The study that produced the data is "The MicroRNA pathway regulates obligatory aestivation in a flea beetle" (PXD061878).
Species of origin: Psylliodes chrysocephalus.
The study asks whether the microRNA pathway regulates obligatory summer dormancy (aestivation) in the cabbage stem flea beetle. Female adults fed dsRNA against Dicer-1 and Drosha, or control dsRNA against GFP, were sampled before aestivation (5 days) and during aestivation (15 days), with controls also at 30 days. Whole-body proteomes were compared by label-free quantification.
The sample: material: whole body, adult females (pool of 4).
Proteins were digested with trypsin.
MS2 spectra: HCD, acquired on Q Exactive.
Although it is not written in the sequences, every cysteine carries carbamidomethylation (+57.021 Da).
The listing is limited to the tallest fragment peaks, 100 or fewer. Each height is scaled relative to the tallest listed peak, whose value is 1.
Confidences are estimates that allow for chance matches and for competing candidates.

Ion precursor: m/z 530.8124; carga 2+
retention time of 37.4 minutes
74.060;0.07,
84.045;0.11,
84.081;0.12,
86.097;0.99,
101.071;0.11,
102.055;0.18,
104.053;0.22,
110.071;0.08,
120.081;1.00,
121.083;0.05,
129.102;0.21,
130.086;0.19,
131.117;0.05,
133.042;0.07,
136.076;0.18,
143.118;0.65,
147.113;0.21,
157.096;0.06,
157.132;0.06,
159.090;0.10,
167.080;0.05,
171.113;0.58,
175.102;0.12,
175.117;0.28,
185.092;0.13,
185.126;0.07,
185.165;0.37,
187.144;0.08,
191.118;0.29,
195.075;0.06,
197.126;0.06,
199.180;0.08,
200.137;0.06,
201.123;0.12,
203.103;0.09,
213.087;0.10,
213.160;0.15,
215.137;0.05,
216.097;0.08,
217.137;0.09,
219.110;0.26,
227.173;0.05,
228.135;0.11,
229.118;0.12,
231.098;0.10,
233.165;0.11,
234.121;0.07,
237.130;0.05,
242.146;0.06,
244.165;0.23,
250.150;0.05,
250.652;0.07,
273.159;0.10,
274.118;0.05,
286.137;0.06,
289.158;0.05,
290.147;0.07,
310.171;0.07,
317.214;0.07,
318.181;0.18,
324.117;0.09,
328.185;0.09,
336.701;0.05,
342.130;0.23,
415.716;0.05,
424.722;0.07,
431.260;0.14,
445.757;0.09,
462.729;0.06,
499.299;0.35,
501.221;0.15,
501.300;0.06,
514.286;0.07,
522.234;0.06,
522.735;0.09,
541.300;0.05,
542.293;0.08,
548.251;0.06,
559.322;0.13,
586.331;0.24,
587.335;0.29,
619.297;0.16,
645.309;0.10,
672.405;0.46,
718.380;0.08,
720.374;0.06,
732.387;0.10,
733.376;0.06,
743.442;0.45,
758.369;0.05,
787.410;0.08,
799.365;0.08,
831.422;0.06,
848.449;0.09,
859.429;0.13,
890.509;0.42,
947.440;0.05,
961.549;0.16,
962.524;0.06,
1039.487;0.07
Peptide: VAFALQNGLK [confident]
Calculated monoisotopic mass: 1059.6077 Da | Intensity explained: 44% | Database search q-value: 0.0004 | Protein: Triosephosphate isomerase (PSYICH_LOCUS10982, A0A9P0GCX0) | Protein positions: 118-127 | Organism: Psylliodes chrysocephalus | Observed mass: 1059.610 Da | Residues whose order the peaks leave open: G8-L9
Ion assignments:
ion	m/z
immonium Q-NH3	84.045
immonium K-NH3	84.081
immonium L/I	86.097
immonium Q	101.071
immonium F	120.081
immonium F isotope	121.083
y1-H2O	129.102
y1-NH3	130.086
a2	143.118
y1	147.113
b2	171.113
y3	317.214
b3	318.181
y6++	336.701
y4	431.260
y8++	445.757
y5-NH3	542.293
y5	559.322
y6	672.405
y7	743.442
y8	890.509
y9	961.549